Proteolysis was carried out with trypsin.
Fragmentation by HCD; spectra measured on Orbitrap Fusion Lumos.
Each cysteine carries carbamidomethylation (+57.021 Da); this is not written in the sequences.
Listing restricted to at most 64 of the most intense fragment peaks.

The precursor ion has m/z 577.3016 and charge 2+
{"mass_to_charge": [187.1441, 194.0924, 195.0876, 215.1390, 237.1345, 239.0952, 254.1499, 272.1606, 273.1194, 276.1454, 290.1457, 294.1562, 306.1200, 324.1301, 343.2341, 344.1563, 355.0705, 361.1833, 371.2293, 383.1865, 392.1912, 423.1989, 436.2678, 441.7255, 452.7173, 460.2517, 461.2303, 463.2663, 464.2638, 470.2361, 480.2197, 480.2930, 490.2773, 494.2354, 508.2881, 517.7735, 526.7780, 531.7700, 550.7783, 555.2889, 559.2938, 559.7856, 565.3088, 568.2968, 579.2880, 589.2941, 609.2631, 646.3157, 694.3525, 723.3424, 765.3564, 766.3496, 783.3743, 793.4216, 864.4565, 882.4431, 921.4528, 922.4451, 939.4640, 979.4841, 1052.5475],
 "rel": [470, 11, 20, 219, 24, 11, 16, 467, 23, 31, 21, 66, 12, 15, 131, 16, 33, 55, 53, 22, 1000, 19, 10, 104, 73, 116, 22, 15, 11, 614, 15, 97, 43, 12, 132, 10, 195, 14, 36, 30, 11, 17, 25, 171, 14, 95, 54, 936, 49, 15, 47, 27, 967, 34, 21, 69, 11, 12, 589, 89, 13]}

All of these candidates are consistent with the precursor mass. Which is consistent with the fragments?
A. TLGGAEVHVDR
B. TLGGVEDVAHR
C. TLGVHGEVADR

Option: C; peptide: TLGVHGEVADR.

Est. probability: 0.99
Fragment matches:
m/z 187.1441: a2
m/z 195.0876: internal-HG
m/z 215.1390: b2
m/z 237.1345: internal-VH
m/z 254.1499: b3-H2O
m/z 272.1606: b3
m/z 273.1194: y2-NH3
m/z 290.1457: y2
m/z 294.1562: internal-GVH
m/z 306.1200: internal-HGE-H2O
m/z 324.1301: internal-HGE
m/z 343.2341: a4
m/z 344.1563: y3-NH3
m/z 361.1833: y3
m/z 371.2293: b4
m/z 383.1865: y7-H2O²⁺
m/z 392.1912: y7²⁺
m/z 423.1989: internal-VHGE
m/z 441.7255: y8²⁺
m/z 460.2517: y4
m/z 461.2303: y9-H2O²⁺
m/z 470.2361: y9²⁺
m/z 480.2930: a5
m/z 490.2773: b5-H2O
m/z 508.2881: b5
m/z 517.7735: y10-H2O²⁺
m/z 526.7780: y10²⁺
m/z 565.3088: b6
m/z 568.2968: prec-H2O²⁺
m/z 589.2941: y5
m/z 646.3157: y6
m/z 694.3525: b7
m/z 766.3496: y7-NH3
m/z 783.3743: y7
m/z 793.4216: b8
m/z 864.4565: b9
m/z 882.4431: y8
m/z 921.4528: y9-H2O
m/z 922.4451: y9-NH3
m/z 939.4640: y9
m/z 979.4841: b10
m/z 1052.5475: y10